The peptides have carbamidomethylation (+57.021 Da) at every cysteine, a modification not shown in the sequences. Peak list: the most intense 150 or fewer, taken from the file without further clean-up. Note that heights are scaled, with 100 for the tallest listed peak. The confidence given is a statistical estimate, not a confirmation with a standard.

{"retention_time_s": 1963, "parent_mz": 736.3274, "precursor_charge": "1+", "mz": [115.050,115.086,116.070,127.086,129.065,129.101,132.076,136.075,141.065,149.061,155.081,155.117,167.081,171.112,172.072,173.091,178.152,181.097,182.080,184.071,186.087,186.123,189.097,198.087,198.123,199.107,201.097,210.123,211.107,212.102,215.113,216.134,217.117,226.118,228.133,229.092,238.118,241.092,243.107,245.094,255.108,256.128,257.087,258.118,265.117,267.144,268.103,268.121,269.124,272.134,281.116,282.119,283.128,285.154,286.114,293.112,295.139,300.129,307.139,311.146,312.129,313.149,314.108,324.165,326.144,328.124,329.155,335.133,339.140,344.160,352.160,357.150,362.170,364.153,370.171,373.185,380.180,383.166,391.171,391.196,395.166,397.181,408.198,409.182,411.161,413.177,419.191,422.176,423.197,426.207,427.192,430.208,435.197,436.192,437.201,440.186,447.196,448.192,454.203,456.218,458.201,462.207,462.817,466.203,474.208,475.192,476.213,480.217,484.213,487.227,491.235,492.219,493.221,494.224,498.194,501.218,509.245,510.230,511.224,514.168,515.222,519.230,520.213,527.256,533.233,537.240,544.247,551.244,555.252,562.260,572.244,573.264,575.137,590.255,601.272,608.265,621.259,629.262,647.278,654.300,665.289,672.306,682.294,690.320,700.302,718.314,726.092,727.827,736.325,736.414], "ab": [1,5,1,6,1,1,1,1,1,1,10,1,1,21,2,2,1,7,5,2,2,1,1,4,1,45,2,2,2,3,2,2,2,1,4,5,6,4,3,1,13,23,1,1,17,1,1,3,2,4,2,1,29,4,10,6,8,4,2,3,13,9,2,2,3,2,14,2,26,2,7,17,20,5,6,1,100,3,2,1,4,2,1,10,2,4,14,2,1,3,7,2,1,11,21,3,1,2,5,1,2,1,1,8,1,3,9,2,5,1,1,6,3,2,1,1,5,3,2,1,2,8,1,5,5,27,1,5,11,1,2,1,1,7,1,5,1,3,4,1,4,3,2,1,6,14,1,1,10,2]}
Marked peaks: 115.050 is internal-GG; 127.086 is internal-GP-CO; 129.065 is b2; 136.075 is imm(Y); 155.081 is internal-GP; 171.112 is internal-PT-CO; 172.072 is internal-GGG; 181.097 is internal-PT-H2O; 182.080 is y1; 186.087 is b3; 199.107 is internal-PT; 212.102 is internal-GGP; 215.113 is a4; 229.092 is internal-GGGG; 238.118 is internal-GPT-H2O; 243.107 is b4; 256.128 is internal-GPT; 265.117 is y2-H2O; 269.124 is internal-GGGP; 272.134 is a5; 283.128 is y2; 300.129 is b5; 313.149 is internal-GGPT; 329.155 is a6; 339.140 is b6-H2O; 357.150 is b6; 362.170 is y3-H2O; 380.180 is y3; 419.191 is y4-H2O; 426.207 is a7; 436.192 is b7-H2O; 437.201 is y4; 454.203 is b7; 476.213 is y5-H2O; 527.256 is a8; 533.233 is y6-H2O; 537.240 is b8-H2O; 551.244 is y6; 555.252 is b8; 590.255 is y7-H2O; 608.265 is y7; 647.278 is y8-H2O; 665.289 is y8; 718.314 is p-H2O; 736.325 is p
Best hit: AGGGGGPTY (0.99)
Intensity explained: 66%

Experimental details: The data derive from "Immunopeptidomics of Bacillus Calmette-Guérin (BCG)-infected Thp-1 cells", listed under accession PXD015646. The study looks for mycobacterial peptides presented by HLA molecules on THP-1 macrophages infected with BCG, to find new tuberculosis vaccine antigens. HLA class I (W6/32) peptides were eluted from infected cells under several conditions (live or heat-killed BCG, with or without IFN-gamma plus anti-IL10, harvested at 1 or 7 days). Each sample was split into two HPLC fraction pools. Experimental condition: organism: Homo sapiens infected with Mycobacterium bovis BCG; strain: THP-1; material: macrophage-like cells (PMA-differentiated); treatment: infection with BCG-GFP; extract: HLA class I-bound peptides (W6/32 immunoprecipitation); fraction: pooled odd HPLC fractions. No enzymatic digestion preceded the measurement of these peptides. Instrument: Orbitrap Fusion Lumos.